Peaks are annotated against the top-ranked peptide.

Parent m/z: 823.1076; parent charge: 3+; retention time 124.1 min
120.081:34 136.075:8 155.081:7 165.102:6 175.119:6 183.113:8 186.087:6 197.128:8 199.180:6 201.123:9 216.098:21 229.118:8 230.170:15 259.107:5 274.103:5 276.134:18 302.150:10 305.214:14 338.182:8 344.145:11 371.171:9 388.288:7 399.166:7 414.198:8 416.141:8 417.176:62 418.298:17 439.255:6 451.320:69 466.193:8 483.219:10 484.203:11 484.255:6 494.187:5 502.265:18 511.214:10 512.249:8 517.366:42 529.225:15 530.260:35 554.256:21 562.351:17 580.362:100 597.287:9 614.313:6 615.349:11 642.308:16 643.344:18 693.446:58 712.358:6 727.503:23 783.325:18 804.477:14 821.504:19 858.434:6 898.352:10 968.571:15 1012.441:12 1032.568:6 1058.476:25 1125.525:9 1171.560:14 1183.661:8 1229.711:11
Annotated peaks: {"y(1)": 451.320, "y(2)": 580.362, "y(3)": 693.446, "y(4)": 821.504, "y(5)": 968.571, "y(7)": 1183.661, "b(4)": 414.198, "b(5)": 529.225, "b(6)": 642.308, "b(10)": 1058.476, "b(11)": 1171.560, "y(2)-H2O": 562.351, "y(4)-NH3": 804.477, "b(5)-H2O": 511.214, "a(6)": 614.313, "internal PG": 155.081, "internal IS-H2O": 183.113, "internal GQ": 186.087, "internal IS": 201.123, "internal SQ": 216.098, "internal DL": 229.118, "internal QF": 276.134, "internal PGF": 302.150, "internal DDL": 344.145, "internal GQDD": 416.141, "internal PGFD": 417.176, "internal PGFDL": 530.260, "internal PGFDLI": 643.344, "F immonium": 120.081, "intact tag": 305.214}
Proposed peptide: IGQDDLPGFDLISQFQIEK[TMTpro]
Certainty: 99%
Mods: a TMTpro tag on K19 | Precursor error: +1.7 ppm | Intensity explained: 65% | Bonds covered: 11 of 18 | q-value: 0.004 | Protein match: Collagen alpha-1(IX) chain (Col9a1, Q05722) | Organism: Mus musculus | Residues the ladder does not order: I1-D4, P7-D10, S13-Q14

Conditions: Sample organism: Mus musculus. Sample details: material: chondrocytes; extract: total protein (unenriched); fraction: 05. The protease used was trypsin. The peptides were measured on Orbitrap Fusion Lumos.